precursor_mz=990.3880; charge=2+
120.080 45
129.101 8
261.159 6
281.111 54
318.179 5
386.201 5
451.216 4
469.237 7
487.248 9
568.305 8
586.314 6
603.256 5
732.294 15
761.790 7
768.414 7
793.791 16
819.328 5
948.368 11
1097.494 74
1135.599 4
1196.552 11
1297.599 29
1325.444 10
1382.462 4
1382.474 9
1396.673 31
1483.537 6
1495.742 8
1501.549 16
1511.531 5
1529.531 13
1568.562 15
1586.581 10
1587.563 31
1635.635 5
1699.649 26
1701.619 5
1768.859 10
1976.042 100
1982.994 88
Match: KEESEESEDDM[Oxidation]GFGLFD - 99%
Calculated mass: 1978.7626 Da
Precursor mass error: -0.6 ppm
Share of listed intensity explained: 36%
Bonds covered: 9 of 16
From protein: Large ribosomal subunit protein P1 (Rplp1, P47955)
Location: 98-114
Protein's organism: Mus musculus
Neutral mass: 1978.761 Da
Residues whose order the peaks leave open: K1-E5, D9-M11, F16-D17
Annotation: 120.080 immonium F; 281.111 y2; 318.179 int. FGL; 451.216 y4; 603.256 b5; 732.294 b6; 793.791 b14 2+; 819.328 b7; 948.368 b8; 1325.444 b11; 1382.474 b12; 1501.549 a13; 1511.531 b13-H2O; 1529.531 b13; 1568.562 b14-H2O; 1586.581 b14; 1699.649 b15

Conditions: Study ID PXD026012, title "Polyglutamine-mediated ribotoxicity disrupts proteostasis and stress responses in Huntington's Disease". The study's record names Homo sapiens and Mus musculus. Peptides were generated by digestion with trypsin. Processing: isotope clusters collapsed and converted to charge 1; other peaks left as measured.